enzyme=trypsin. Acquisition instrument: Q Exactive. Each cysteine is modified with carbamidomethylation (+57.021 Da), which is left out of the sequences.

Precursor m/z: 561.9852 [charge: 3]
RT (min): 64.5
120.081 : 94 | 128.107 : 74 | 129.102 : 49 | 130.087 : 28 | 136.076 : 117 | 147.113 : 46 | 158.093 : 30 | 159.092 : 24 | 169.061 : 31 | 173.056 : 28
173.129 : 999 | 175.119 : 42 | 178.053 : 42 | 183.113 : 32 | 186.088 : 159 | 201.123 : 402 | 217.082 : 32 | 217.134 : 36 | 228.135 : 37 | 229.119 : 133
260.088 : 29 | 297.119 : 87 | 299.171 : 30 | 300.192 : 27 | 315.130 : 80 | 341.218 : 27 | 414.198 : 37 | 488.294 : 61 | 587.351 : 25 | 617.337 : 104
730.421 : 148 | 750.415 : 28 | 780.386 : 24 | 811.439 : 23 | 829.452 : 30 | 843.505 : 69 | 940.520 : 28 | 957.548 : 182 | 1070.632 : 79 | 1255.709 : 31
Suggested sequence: SIVEGQINLLEANRK
Chance of being right: 99%
Next best: -
Calculated mass: 1682.9315 Da | Matched intensity: 81% | Cleavages seen: 10 of 14 | Measured neutral mass: 1682.934 Da
Fragment assignments:
129.102 y_1-H2O+
130.087 y_1-NH3+
147.113 y_1+
158.093 int GQ-CO
173.129 a_2+
183.113 b_2-H2O+
186.088 int GQ
201.123 b_2+
228.135 int IN
229.119 int VE
297.119 int EGQ-H2O
299.171 int GQI
300.192 b_3+
315.130 int EGQ
341.218 int INL
414.198 int VEGQ
488.294 y_4+
617.337 y_5+
730.421 y_6+
843.505 y_7+
940.520 y_8-NH3+
957.548 y_8+
1070.632 y_9+
1255.709 y_11+